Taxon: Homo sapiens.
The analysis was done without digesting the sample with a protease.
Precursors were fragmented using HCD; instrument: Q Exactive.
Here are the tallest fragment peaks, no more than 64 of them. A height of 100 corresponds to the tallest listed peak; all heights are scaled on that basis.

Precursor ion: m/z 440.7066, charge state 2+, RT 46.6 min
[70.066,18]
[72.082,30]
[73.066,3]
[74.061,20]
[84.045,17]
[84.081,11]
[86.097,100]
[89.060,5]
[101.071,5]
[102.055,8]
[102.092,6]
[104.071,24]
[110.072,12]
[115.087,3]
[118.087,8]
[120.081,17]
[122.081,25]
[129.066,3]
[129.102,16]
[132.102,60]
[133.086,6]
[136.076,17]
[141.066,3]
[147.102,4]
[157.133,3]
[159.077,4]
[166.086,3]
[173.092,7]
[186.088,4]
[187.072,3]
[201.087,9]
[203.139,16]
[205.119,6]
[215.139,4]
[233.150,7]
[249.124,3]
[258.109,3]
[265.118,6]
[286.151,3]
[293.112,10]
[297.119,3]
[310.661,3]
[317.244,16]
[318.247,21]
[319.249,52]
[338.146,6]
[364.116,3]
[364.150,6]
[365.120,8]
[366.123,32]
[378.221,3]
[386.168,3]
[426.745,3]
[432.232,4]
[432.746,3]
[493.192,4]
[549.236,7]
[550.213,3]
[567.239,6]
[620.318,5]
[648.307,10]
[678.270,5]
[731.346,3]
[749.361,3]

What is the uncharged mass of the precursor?
879.399 Da, from (m/z − 1.00728) × 2.

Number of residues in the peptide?
A total of 8 residues.

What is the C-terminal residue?
L/I = leucine or isoleucine.

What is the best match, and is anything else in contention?
1. YEAEGQAL: 99%

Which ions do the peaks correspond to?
{"Imm-E-18": 84.045, "Imm-L/I": 86.097, "Imm-Q": 101.071, "Imm-E": 102.055, "y1": 132.102, "Imm-Y": 136.076, "y2": 203.139, "int(AEG)": 258.109, "a2": 265.118, "b2": 293.112, "b3": 364.150, "int(AEGQ)": 386.168, "b4": 493.192, "b5": 550.213, "b6": 678.270}

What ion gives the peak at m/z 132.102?
You are looking at y1 at m/z 132.102, which corresponds to the last residue (L), charge 1+.

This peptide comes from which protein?
Protein bicaudal D homolog 2 (BICD2, Q8TD16), residues 474 to 481.

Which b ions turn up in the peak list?
b2, b3, b4, b5 and b6.

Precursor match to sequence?
The calculated m/z comes out at 440.7060, for an error of +1.4 ppm.